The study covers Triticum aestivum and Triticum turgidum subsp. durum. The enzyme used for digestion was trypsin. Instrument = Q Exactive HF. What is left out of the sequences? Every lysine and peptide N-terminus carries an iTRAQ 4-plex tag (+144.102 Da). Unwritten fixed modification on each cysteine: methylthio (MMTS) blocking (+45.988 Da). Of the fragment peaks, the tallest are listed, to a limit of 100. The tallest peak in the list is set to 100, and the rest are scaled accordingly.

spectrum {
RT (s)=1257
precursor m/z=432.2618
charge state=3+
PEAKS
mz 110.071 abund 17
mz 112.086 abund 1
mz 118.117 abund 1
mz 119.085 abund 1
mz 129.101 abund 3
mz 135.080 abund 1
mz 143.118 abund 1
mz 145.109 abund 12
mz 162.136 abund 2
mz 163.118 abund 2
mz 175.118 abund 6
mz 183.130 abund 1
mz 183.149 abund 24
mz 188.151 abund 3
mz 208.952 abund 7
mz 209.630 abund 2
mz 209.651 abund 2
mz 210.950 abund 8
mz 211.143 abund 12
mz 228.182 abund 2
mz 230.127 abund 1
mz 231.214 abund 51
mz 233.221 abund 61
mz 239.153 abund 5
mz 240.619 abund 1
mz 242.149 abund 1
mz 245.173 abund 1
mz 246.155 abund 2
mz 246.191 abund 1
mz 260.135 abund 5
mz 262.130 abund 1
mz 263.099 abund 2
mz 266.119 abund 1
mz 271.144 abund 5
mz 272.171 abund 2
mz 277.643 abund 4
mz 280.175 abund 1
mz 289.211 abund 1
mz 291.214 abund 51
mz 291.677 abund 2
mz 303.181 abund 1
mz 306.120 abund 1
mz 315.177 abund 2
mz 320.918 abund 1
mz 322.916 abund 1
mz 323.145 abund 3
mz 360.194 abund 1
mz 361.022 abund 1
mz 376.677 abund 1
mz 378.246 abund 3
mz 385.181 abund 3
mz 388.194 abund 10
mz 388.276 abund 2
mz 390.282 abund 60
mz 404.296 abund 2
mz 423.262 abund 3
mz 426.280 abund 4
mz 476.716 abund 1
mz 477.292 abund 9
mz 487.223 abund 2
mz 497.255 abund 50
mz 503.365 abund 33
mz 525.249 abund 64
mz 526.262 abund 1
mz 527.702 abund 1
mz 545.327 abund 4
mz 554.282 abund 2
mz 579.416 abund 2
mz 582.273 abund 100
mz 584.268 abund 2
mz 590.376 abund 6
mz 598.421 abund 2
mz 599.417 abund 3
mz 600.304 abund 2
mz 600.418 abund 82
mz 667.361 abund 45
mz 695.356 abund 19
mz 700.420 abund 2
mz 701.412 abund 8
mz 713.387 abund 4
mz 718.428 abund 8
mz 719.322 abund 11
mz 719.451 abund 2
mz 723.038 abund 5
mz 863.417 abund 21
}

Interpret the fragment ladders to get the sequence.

Precursor at m/z 432.2618 and 3+, hence neutral mass 1293.764 Da.

y series (read from the C-terminus; start 19.018, water plus a proton):
y1 291.214: +272.196 = K(+144.10)
y2 390.282: +99.068 = V
y3 503.365: +113.083 = L/I
y4 600.418: +97.053 = P
Last y ion to whole peptide (MH+): 694.35 = an unresolved gap

Series: b; read from: N-terminus; start: a proton (1.007):
b1 260.135: +259.128 = D with the terminal +144.10
b2 388.194: +128.059 = Q
b3 525.249: +137.055 = H
b4 582.273: +57.024 = G
b5 695.356: +113.083 = L/I

We match the spectrum to DQHGIPLVK, calculated mass 1293.765 Da. The steps do not tell L from I, so the letters chosen there are not shown by the ladders.

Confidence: almost certain, 99%
Identified fragments: {"291.214": "y1", "390.282": "y2", "503.365": "y3", "600.418": "y4", "260.135": "b1", "388.194": "b2", "525.249": "b3", "582.273": "b4", "695.356": "b5", "497.255": "a3", "554.282": "a4", "667.361": "a5", "183.149": "int. IP-28", "211.143": "int. IP", "323.145": "int. QHG", "110.071": "imm H", "145.109": "tag ion"}